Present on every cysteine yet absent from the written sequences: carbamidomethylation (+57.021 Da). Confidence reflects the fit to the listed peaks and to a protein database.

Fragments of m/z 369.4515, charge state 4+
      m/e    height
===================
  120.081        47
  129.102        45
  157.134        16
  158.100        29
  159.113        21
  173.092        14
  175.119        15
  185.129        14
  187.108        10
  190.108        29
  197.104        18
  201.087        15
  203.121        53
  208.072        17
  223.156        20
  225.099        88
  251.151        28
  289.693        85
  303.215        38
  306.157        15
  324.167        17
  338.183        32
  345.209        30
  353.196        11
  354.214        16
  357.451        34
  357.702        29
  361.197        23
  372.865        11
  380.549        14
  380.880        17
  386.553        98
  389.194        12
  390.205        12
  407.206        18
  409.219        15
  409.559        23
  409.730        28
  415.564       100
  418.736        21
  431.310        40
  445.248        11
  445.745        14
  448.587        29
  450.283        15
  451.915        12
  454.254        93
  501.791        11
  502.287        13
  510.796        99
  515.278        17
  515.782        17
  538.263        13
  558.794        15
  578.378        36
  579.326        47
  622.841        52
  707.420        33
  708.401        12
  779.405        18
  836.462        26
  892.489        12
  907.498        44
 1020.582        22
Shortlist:
1. MVSHLAEEFKRK	high
PTMs: none | Theoretical neutral mass: 1473.7762 Da | Error: +0.5 ppm | Neutral mass: 1473.777 Da
Fragment ions: {"415.564": "y10^3+", "510.796": "y8^2+", "386.553": "y9^3+", "454.254": "y7^2+", "225.099": "SH internal", "289.693": "y4^2+", "203.121": "a2", "622.841": "y10^2+", "120.081": "F immonium", "579.326": "y9^2+", "129.102": "y1-H2O", "907.498": "y7", "431.310": "y3", "303.215": "y2", "578.378": "y4", "707.420": "y5", "338.183": "SHL internal", "345.209": "y5-H2O^2+", "448.587": "y11^3+", "251.151": "HL internal", "409.730": "y6-H2O^2+", "836.462": "y6", "1020.582": "y8", "159.113": "VS-CO internal", "418.736": "y6^2+", "223.156": "HL-CO internal", "197.104": "SH-CO internal", "324.167": "VSH internal", "354.214": "y5^2+", "157.134": "LA-CO internal", "201.087": "AE internal", "409.219": "SHLA internal", "306.157": "VSH-H2O internal", "445.745": "y7-NH3^2+", "173.092": "AE-CO internal", "185.129": "LA internal", "502.287": "y8-NH3^2+", "445.248": "y7-H2O^2+", "501.791": "y8-H2O^2+", "187.108": "VS internal"}

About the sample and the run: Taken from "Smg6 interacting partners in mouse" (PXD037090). The sample was sourced from Mus musculus. Experimental condition: material: chromatoid body from testis; genotype: control (Smg6 floxed, Ngn3-Cre negative); extract: DDX4 immunoprecipitation (chromatoid body isolation). Digested with trypsin. The peptide ions were fragmented by HCD; the mass spectrometer was LTQ Orbitrap Elite.